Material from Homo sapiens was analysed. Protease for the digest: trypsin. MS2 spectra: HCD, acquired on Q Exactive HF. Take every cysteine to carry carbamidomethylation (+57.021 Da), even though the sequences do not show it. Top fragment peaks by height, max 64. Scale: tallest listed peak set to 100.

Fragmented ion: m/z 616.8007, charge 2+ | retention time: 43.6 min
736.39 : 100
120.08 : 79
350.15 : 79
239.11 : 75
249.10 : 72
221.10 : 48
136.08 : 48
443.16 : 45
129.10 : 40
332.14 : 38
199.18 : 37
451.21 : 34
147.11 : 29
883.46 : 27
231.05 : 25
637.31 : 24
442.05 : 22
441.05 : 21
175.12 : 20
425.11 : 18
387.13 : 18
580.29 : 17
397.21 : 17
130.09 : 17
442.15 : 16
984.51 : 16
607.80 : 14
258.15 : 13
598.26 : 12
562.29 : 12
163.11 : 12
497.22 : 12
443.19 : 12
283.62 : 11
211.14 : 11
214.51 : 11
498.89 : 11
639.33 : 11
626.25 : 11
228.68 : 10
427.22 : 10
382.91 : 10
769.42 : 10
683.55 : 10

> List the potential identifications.
[Gln->pyro-Glu]-QHTFPLESYK
Estimated probability: 0.99
Not ruled out: none

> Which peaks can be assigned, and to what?
- 120.08: Imm-F
- 129.10: y1-H2O
- 130.09: y1-NH3
- 136.08: Imm-Y
- 147.11: y1
- 211.14: int PL
- 221.10: a2
- 249.10: b2
- 332.14: b3-H2O
- 350.15: b3
- 397.21: y3
- 427.22: int PLES
- 497.22: b4
- 607.80: p-H2O++
- 639.33: y5
- 736.39: y6
- 883.46: y7
- 984.51: y8

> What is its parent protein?
5'-AMP-activated protein kinase subunit gamma-2 (PRKAG2, Q9UGJ0), residues 172 to 181.

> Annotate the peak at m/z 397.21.
m/z 397.21 is labelled y3, which refers to the last 3 residues (SYK), charge 1+.

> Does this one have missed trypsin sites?
No site was missed.

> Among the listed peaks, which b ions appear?
b2, b3 and b4.